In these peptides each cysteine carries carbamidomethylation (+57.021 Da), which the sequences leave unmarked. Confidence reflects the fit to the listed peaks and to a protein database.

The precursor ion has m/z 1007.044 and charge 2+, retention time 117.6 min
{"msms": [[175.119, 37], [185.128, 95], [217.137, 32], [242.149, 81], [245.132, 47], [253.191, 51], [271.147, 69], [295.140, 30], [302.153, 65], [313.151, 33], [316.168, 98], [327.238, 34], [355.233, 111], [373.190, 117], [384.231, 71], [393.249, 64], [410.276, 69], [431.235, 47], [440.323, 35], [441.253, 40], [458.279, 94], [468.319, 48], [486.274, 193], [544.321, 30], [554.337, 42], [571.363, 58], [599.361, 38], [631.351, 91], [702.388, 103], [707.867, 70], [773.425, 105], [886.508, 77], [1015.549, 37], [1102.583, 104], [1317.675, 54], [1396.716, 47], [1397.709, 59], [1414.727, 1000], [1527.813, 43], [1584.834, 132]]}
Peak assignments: 175.119 [y(1)]; 185.128 [b(2)]; 217.137 [LM-CO internal]; 242.149 [LQ internal]; 245.132 [LM internal]; 295.140 [PSQ-H2O internal]; 302.153 [MLG internal]; 313.151 [PSQ internal]; 316.168 [b(3)]; 431.235 [y(3)]; 458.279 [a(5)]; 486.274 [b(5)]; 544.321 [y(4)]; 571.363 [a(6)]; 599.361 [b(6)]; 631.351 [y(5)]; 702.388 [y(6)]; 707.867 [y(13)^2+]; 773.425 [y(7)]; 886.508 [y(8)]; 1015.549 [y(9)]; 1102.583 [y(10)]; 1317.675 [y(12)]; 1396.716 [y(13)-H2O]; 1397.709 [y(13)-NH3]; 1414.727 [y(13)]; 1527.813 [y(14)]; 1584.834 [y(15)]
Match: ALMLGLPSQSELAASLQQR (confidence 99%)
Mods: none; Theoretical neutral mass: 2012.0725 Da; Bond coverage: 15 of 18; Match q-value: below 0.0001; Protein match: Aminopeptidase N (pepN, Q5LPK7); Location: 593-611; Protein's organism: Ruegeria pomeroyi; Residues the ladder does not order: A1-L2, S8-Q9

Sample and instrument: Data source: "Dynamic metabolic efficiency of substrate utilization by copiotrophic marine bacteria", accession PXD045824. Species in the dataset: Alteromonas macleodii and Ruegeria pomeroyi DSS-3. Conditions of this sample: strain: DSS-3; material: cells; medium: glucose + acetate. The protein sample was treated with trypsin for digestion. For these measurements the instrument was Orbitrap Fusion.